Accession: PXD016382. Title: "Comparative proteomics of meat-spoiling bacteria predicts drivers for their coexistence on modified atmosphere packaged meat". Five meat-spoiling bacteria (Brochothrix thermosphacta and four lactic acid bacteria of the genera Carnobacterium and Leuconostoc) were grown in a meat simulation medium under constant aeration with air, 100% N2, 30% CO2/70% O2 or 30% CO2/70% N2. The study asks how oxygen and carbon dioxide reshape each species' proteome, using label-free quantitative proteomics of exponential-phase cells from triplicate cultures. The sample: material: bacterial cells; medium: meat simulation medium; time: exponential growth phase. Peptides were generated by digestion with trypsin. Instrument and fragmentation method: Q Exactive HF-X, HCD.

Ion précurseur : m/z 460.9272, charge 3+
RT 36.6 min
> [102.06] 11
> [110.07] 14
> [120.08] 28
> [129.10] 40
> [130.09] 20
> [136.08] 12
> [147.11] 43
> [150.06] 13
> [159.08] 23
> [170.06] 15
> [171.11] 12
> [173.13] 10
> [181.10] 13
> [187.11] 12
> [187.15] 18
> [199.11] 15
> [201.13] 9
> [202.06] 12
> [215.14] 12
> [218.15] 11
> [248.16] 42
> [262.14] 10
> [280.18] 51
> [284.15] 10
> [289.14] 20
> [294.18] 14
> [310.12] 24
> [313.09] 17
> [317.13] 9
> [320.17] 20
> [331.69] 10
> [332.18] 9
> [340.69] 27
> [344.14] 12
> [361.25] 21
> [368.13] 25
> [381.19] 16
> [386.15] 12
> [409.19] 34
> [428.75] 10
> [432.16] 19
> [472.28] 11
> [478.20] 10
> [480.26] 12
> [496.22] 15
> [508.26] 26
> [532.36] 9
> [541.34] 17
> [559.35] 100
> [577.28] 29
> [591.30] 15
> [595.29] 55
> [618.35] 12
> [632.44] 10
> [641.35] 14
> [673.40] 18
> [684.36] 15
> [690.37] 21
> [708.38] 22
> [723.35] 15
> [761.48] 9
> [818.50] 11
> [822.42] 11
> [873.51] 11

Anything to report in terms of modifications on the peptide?
None.

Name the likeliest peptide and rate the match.
1. VGDHVSINPTITK	99%

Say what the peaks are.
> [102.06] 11 unassigned
> [110.07] 14 imm H
> [120.08] 28 unassigned
> [129.10] 40 a2
> [130.09] 20 y1-NH3
> [136.08] 12 unassigned
> [147.11] 43 y1
> [150.06] 13 unassigned
> [159.08] 23 unassigned
> [170.06] 15 unassigned
> [171.11] 12 int PT-CO
> [173.13] 10 int SI-CO
> [181.10] 13 int PT-H2O
> [187.11] 12 int VS
> [187.15] 18 int TI-CO
> [199.11] 15 int PT
> [201.13] 9 int SI
> [202.06] 12 unassigned
> [215.14] 12 int TI
> [218.15] 11 unassigned
> [248.16] 42 y2
> [262.14] 10 unassigned
> [280.18] 51 y5(2+)
> [284.15] 10 unassigned
> [289.14] 20 unassigned
> [294.18] 14 unassigned
> [310.12] 24 int GDH
> [313.09] 17 unassigned
> [317.13] 9 unassigned
> [320.17] 20 unassigned
> [331.69] 10 unassigned
> [332.18] 9 unassigned
> [340.69] 27 unassigned
> [344.14] 12 unassigned
> [361.25] 21 y3
> [368.13] 25 unassigned
> [381.19] 16 a4
> [386.15] 12 unassigned
> [409.19] 34 b4
> [428.75] 10 y8-NH3(2+)
> [432.16] 19 unassigned
> [472.28] 11 unassigned
> [478.20] 10 unassigned
> [480.26] 12 a5
> [496.22] 15 unassigned
> [508.26] 26 b5
> [532.36] 9 unassigned
> [541.34] 17 y5-H2O
> [559.35] 100 y5
> [577.28] 29 b6-H2O
> [591.30] 15 unassigned
> [595.29] 55 b6
> [618.35] 12 unassigned
> [632.44] 10 unassigned
> [641.35] 14 y12(2+)
> [673.40] 18 y6
> [684.36] 15 unassigned
> [690.37] 21 b7-H2O
> [708.38] 22 b7
> [723.35] 15 unassigned
> [761.48] 9 unassigned
> [818.50] 11 unassigned
> [822.42] 11 b8
> [873.51] 11 y8